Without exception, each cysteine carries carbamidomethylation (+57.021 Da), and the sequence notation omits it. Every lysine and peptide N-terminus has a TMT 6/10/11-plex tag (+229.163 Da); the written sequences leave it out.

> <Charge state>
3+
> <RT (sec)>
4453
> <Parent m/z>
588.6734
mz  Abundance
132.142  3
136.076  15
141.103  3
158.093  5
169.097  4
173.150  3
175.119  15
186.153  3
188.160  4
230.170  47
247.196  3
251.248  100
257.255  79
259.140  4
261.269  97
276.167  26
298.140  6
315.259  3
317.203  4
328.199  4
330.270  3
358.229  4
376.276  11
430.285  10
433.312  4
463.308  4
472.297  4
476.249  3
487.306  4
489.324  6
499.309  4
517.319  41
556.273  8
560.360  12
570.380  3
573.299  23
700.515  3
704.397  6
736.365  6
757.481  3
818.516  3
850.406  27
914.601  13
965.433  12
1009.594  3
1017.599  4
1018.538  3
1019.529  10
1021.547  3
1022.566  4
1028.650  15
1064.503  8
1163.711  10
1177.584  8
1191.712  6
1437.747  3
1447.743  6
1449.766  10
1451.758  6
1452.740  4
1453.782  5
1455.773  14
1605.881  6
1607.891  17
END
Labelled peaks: [(175.119, "y1"), (276.167, "y2"), (476.249, "y4"), (573.299, "y5"), (736.365, "y6"), (850.406, "y7"), (965.433, "y8"), (1064.503, "y9"), (1177.584, "y10"), (700.515, "b2"), (914.601, "b4"), (1028.650, "b5"), (1191.712, "b6"), (158.093, "y1-17"), (259.140, "y2-17"), (556.273, "y5-17"), (298.140, "internal-PAE"), (136.076, "imm(Y)"), (230.170, "whole tag")]
Candidate: KIVDNYPAETR - 99%
PTMs: only the fixed ones | Calculated mass: 1762.9983 Da | Error: +0.0 ppm | Bonds covered: 9 of 10 | Species: Mytilus galloprovincialis | Neutral mass: 1762.998 Da

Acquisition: In terms of species, the sample is from Mytilus galloprovincialis. Conditions of this sample: run type: fraction series; material: gills; mixed conditions: control, solvent control (acetone) and TDCPP 10 µg/L at 7 and 28 days; extract: high pH reversed-phase peptide fraction; fraction: fraction 4. Proteins were digested with trypsin. Spectra were acquired on LTQ Orbitrap Elite.